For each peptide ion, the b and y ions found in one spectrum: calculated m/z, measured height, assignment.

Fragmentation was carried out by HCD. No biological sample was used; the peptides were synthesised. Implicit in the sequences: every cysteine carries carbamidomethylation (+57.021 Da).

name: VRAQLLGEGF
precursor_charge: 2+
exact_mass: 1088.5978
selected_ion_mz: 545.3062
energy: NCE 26
productMz: [166.0863,223.1077,256.1768,327.2139,341.2239,352.1503,369.7347,409.1718,434.2560,455.2725,462.7667,522.2559,568.3566,635.3399,681.4406,738.4621,867.5047,924.5261]
relInt: [44,91,3,2,3,5,3,17,6,12,6,10,29,4,85,28,100,49]
ann: ["y1","y2","b2","b3","b6++","y3","b7++","y4","b8++","b4","b9++","y5","b5","y6","b6","b7","b8","b9"]

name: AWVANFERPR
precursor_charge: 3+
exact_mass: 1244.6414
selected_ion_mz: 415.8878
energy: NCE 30
productMz: [175.1190,214.6400,258.1237,272.1717,352.6956,409.7170,428.2728,445.2356,494.7698,557.3154,587.8094,818.4268,889.4639]
relInt: [2,2,12,3,1,5,2,32,100,1,9,1,1]
ann: ["y1","y3++","b2","y2","y5++","y6++","y3","y7++","y8++","y4","y9++","y6","y7"]

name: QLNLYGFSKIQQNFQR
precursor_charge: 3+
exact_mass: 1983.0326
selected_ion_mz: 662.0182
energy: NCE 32
productMz: [175.1190,242.1499,303.1775,356.1928,450.2459,467.2487,469.2769,531.2961,564.2889,574.8122,648.3464,676.8571,692.3475,758.3888,814.9308,820.4060,871.9523,905.4678,928.4943,933.4901,1051.5571,1061.5851,1148.6171,1295.6855,1352.7069,1515.7703]
relInt: [24,32,11,20,12,2,5,19,29,37,19,98,43,99,24,100,44,8,7,69,2,14,20,4,13,5]
ann: ["y1","b2","y2","b3","y3","y7++","b4","y8++","y4","y9++","y10++","y11++","y5","y12++","y13++","y6","y14++","b15++","y15++","y7","b9","y8","y9","y10","y11","y12"]

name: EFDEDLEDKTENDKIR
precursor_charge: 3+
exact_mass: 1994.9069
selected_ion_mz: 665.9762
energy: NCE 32
productMz: [175.1190,208.6526,266.1661,277.1183,288.2030,323.1876,387.7089,392.1452,416.2980,438.2327,502.2802,531.3250,559.7936,624.3149,636.2148,645.3679,680.8570,738.3704,774.4105,802.8917,860.4052,875.4581,933.9395,1003.5531,1118.5801,1247.6227]
relInt: [31,2,2,11,13,8,2,6,44,10,44,14,57,63,1,36,86,100,31,42,100,57,10,17,18,10]
ann: ["y1","y3++","y4++","b2","y2","y5++","y6++","b3","y3","y7++","y8++","y4","y9++","y10++","b5","y5","y11++","y12++","y6","y13++","y14++","y7","y15++","y8","y9","y10"]

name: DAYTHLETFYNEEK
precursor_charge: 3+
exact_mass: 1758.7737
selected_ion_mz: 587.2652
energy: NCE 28
productMz: [147.1128,187.0713,276.1554,341.6558,350.1347,405.1980,415.1900,415.6876,465.7138,466.2114,519.2409,588.2413,655.3066,682.3043,701.3253,705.8304,787.3621,822.8807,829.3727,830.3679,930.4203,931.4156,1059.4629,1078.4840,1172.5470,1309.6060]
relInt: [7,33,9,6,2,4,7,4,2,3,24,4,41,46,5,38,100,7,16,14,17,16,12,2,11,2]
ann: ["y1","b2","y2","y5++","b3","y3","y6++","b7++","y7++","b8++","y4","b5","y10++","y5","b6","y11++","y12++","y13++","y6","b7","y7","b8","y8","b9","y9","y10"]

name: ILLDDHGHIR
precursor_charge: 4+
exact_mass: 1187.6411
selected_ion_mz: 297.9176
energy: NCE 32
productMz: [175.1190,213.1346,227.1754,241.6453,245.4613,288.2030,310.1748,367.6883,425.2017,425.2619,481.7438,482.2834,619.3423,734.3693,849.3962]
relInt: [38,2,2,4,1,19,47,12,15,21,6,100,22,6,6]
ann: ["y1","y3++","b2","y4++","y6+++","y2","y5++","y6++","y7++","y3","y8++","y4","y5","y6","y7"]

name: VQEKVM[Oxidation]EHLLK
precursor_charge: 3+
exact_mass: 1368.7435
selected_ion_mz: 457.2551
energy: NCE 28
productMz: [147.1128,228.1343,255.6736,260.1969,373.2809,443.2468,499.2422,507.2943,510.3398,555.7842,571.8156,612.3263,635.8448,639.3824,786.4178,885.4863]
relInt: [24,21,1,17,7,4,13,17,3,10,100,3,61,3,10,14]
ann: ["y1","b2","y4++","y2","y3","y7++","b8++","y8++","y4","b9++","y9++","b10++","y10++","y5","y6","y7"]

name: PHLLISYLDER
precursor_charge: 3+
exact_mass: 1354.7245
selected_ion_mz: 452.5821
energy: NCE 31
productMz: [175.1190,231.1472,235.1190,266.6399,304.1616,331.2052,348.2030,419.1885,461.2871,532.2725,574.3712,661.4032,695.3359,782.3679,824.4665,895.4520]
relInt: [24,2,49,9,100,8,29,83,50,80,17,20,34,35,7,1]
ann: ["y1","b4++","b2","y4++","y2","b6++","b3","y3","b4","y4","b5","b6","y5","y6","b7","y7"]

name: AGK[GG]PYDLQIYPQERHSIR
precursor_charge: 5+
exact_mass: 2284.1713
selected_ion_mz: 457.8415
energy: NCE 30
productMz: [129.0659,175.1190,186.1055,334.7012,341.5212,371.2037,373.6770,375.2350,395.8756,399.2225,430.2191,463.2518,468.2565,494.2484,511.7781,593.3098,631.3198,632.3220,638.9989,649.8518,713.8811,746.3468,770.4232,827.9366,859.4308,909.4683,987.4894]
relInt: [4,7,1,2,14,19,1,2,3,3,2,7,2,1,100,37,2,2,1,26,8,9,3,4,2,2,3]
ann: ["b2","y1","b3++","y5++","y8+++","b3","b6++","y3","y9+++","y6++","b7++","y7++","b4","b8++","y8++","y9++","b5","b10++","y15+++","y10++","y11++","b6","y12++","y13++","b7","y14++","b8"]

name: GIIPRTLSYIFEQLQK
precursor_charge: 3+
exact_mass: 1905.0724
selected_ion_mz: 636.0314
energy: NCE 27
productMz: [147.1128,171.1128,275.1714,284.1969,388.2554,396.7162,453.2582,501.2926,516.3140,557.8346,631.3688,638.3984,645.3566,695.8901,751.4825,759.9194,763.4223,792.4250,811.9487,816.4614,838.5145,868.4907,905.5091,1001.5778,1068.5724,1114.6619,1155.6045,1261.7303]
relInt: [9,11,5,9,5,13,5,8,9,4,1,2,24,2,4,2,1,78,100,2,13,33,14,45,3,15,2,1]
ann: ["y1","b2","y2","b3","y3","y6++","y7++","b9++","y4","b10++","b11++","b6","y5","b12++","b7","b13++","y12++","y6","y13++","b14++","b8","y14++","y7","b9","y8","b10","y9","b11"]

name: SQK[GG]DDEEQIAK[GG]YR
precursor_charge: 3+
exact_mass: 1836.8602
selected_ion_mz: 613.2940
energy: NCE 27
productMz: [175.1190,216.0979,326.1823,338.1823,382.7243,458.2358,473.6911,537.7203,580.3202,594.2624,651.3573,688.2897,764.4413,811.8921,817.3323,892.4999,946.3748,1021.5425,1074.4335]
relInt: [5,12,5,15,4,7,10,9,25,5,100,5,45,25,8,14,10,3,23]
ann: ["y1","b2","y4++","y2","y5++","b3","b7++","b8++","y3","b9++","y4","b5","y5","y11++","b6","y6","b7","y7","b8"]

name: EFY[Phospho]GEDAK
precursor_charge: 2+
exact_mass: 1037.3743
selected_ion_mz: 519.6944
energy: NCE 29
productMz: [147.1128,218.1499,277.1183,333.1768,381.6389,455.1731,462.2195,519.2409,577.1694,762.2706,909.3390]
relInt: [24,64,4,32,2,19,10,82,1,100,5]
ann: ["y1","y2","b2","y3","y6++","y7++","y4","y5","b4","y6","y7"]

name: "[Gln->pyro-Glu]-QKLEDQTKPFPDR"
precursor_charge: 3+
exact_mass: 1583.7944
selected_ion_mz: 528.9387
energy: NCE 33
productMz: [175.1190,240.1343,316.1635,353.2183,380.2110,387.1987,430.7349,482.2609,494.7642,534.2671,552.2776,597.2878,599.8088,616.7990,631.3198,648.3351,673.3409,725.3464,759.4148,826.3941,860.4625,954.4891]
relInt: [23,25,9,12,4,26,1,7,4,11,11,9,3,11,100,2,19,2,6,2,5,3]
ann: ["y1","b2","y5++","b3","y6++","y3","y7++","b4","y8++","y4","y9++","b5","b10++","y10++","y5","b11++","y11++","b6","y6","b7","y7","b8"]